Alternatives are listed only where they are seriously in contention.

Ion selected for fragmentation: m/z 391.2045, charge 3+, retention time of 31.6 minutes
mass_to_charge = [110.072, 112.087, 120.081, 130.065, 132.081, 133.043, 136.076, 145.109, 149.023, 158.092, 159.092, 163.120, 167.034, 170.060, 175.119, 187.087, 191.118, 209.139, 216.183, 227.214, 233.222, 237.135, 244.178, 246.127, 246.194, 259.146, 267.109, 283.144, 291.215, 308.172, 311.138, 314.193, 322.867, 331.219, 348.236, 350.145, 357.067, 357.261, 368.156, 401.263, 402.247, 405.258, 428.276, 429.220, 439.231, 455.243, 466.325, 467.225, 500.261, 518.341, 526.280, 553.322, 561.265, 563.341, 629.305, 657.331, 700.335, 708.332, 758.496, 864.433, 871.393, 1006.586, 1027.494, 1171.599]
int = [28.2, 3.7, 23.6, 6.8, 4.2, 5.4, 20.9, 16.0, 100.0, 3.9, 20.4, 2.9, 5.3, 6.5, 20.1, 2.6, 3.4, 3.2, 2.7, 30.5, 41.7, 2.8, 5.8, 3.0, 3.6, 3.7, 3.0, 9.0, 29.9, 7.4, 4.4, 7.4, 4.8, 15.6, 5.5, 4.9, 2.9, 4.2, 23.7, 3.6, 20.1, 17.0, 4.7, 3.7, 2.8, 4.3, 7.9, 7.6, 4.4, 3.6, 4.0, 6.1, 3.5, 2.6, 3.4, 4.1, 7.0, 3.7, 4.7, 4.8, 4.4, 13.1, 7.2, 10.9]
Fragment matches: immonium R-NH3 = 112.087, immonium F = 120.081, immonium Y = 136.076, cleaved tag = 145.109, y1-NH3 = 158.092, y1 = 175.119, y4(2+) = 259.146, b1 = 308.172, y2-NH3 = 314.193, y2 = 331.219, y3-NH3 = 429.220, b2 = 455.243, y4-NH3 = 500.261, b3 = 526.280, y5-NH3 = 629.305, y6-NH3 = 700.335, y7 = 864.433, precursor = 1171.599
Top hit: [+144.1021]-YFAEADRR (prob. 99%)
Modifications: an iTRAQ 4-plex tag on the N-terminus
Chemical formula: C49[13C]3H78N15[15N]O15
Precursor mass error: +1.1 ppm
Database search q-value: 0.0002
Protein match: Small ribosomal subunit protein uS4 (rpsD, Q5F5V1)
Precursor neutral mass: 1170.592 Da

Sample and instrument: The sample derives from Neisseria gonorrhoeae. Recorded for this sample: material: cells; medium: GC agar; time: 20 h growth; extract: whole-cell lysate, tryptic peptides; itraq channels: reference strain ATCC 49226 (114) and three cephalosporin-resistant clinical isolates (115, 116, 117). Protease for the digest: trypsin. Instrument for these spectra: Q Exactive.